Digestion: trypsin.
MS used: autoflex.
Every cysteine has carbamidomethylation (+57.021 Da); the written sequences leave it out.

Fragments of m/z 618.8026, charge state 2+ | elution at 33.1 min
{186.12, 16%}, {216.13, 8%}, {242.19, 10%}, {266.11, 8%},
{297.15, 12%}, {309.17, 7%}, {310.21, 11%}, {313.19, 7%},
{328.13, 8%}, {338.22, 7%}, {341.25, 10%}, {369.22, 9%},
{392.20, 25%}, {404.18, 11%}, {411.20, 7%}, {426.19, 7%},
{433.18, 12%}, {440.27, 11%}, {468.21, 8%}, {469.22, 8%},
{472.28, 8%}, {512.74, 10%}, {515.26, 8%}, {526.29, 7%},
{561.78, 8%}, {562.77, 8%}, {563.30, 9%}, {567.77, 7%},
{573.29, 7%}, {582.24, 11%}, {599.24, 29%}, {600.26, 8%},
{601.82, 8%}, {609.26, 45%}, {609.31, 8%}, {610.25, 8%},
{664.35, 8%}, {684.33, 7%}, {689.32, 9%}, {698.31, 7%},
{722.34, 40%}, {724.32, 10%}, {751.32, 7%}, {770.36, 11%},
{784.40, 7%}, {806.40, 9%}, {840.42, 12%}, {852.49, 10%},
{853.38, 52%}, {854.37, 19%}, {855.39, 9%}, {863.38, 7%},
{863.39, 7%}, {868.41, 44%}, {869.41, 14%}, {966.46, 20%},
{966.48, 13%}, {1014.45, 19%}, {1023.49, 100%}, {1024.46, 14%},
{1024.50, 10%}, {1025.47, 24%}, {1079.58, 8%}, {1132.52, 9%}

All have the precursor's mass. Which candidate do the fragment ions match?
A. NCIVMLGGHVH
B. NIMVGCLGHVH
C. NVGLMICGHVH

C: NVGLMICGHVH. b and y ions that find a matching peak: 2 for A, 4 for B and 8 for C.

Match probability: 99%
Assigned peaks:
186.12 a2
392.20 y3
515.26 b5
561.78 y10++
609.26 y5
722.34 y6
770.36 b7-H2O
853.38 y7
966.46 y8
1023.49 y9